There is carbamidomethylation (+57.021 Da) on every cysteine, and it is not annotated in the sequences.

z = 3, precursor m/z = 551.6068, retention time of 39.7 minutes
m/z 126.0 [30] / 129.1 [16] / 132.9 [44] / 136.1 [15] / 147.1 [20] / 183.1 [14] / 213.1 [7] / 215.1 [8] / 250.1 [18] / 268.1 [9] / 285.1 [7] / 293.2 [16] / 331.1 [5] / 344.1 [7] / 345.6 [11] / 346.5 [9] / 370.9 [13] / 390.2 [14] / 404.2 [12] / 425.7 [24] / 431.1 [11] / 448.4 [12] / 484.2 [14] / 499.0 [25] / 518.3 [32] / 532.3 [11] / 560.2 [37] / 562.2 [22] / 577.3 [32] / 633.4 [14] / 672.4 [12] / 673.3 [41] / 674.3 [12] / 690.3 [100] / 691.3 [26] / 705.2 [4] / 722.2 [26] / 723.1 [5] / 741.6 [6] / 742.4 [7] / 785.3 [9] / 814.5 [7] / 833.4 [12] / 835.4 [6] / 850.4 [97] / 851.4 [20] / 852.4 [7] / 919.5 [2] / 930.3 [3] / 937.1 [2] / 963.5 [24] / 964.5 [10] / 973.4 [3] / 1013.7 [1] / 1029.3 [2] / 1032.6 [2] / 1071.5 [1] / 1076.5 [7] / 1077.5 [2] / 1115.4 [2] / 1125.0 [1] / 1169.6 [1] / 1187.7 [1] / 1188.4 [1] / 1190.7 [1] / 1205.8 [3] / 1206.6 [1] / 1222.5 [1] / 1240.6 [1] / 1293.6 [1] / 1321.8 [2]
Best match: (+42.01)-KNYELLCGDNTRK
Confidence: 0.75
Lower-ranked matches: K(+42.01)NYELLCGDNTRK (0.15); another sequence or form (0.10)
Same sequence; the site is what is uncertain.
Protein's organism: Bos taurus | Observed mass: 1651.799 Da
Ions assigned for the leading candidate: 129.1 -> y1-H2O; 136.1 -> immonium Y; 147.1 -> y1; 268.1 -> b2-NH3; 285.1 -> b2; 345.6 -> y6++ or b5++; 404.2 -> y3; 425.7 -> y7++; 448.4 -> b3; 518.3 -> y4; 577.3 -> b4; 633.4 -> y5; 672.4 -> b5-H2O or y6-H2O; 673.3 -> b5-NH3 or y6-NH3; 690.3 -> y6 or b5; 833.4 -> y7-NH3; 850.4 -> y7; 851.4 -> y7 isotope; 963.5 -> y8 or b7; 1076.5 -> y9; 1077.5 -> y9 isotope; 1205.8 -> y10; 1206.6 -> y10 isotope

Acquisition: Organism(s): Danio rerio. The digesting enzyme was trypsin. MS2 spectra: HCD, acquired on LTQ Orbitrap. Fragments were measured at unit resolution, so match them within 0.5 m/z.